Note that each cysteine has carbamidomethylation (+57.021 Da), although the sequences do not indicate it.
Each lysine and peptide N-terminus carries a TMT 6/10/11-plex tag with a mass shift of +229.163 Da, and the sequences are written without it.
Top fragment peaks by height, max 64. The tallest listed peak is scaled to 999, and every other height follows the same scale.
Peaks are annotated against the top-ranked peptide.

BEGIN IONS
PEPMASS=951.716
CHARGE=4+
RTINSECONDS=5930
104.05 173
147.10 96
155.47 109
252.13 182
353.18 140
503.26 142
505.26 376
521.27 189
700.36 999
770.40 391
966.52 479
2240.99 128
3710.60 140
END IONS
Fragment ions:
m/z 104.05: immonium M
m/z 252.13: int PPG
m/z 353.18: int PPGT
m/z 505.26: b3
m/z 521.27: int PPGTPA
m/z 700.36: y6
m/z 770.40: b6
m/z 966.52: b8
Peptide: GAM(+15.99)PPAPVPPGTPAPPGPATMMPDGTLGLT(+79.97)PPTTER via the M+1 peak
P(correct): 0.40
Alternative assignments: GAM(+15.99)PPAPVPPGT(+79.97)PAPPGPATMMPDGTLGLTPPTTER via the M+1 peak (confidence 0.10); GAM(+15.99)PPAPVPPGTPAPPGPATMMPDGT(+79.97)LGLTPPTTER via the M+1 peak (confidence 0.05)
These differ only in where the modification sits.

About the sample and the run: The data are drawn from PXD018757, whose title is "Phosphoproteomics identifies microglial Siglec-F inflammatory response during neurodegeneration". Material from Mus musculus was analysed. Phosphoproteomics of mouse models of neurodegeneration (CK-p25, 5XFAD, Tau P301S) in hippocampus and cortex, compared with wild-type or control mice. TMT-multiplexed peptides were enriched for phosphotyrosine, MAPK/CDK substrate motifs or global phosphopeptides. Sample conditions: method: TMT labelled, phosphopeptide enrichment, LC-MS/MS. Protein cleavage by trypsin. Note that fragmentation was by HCD.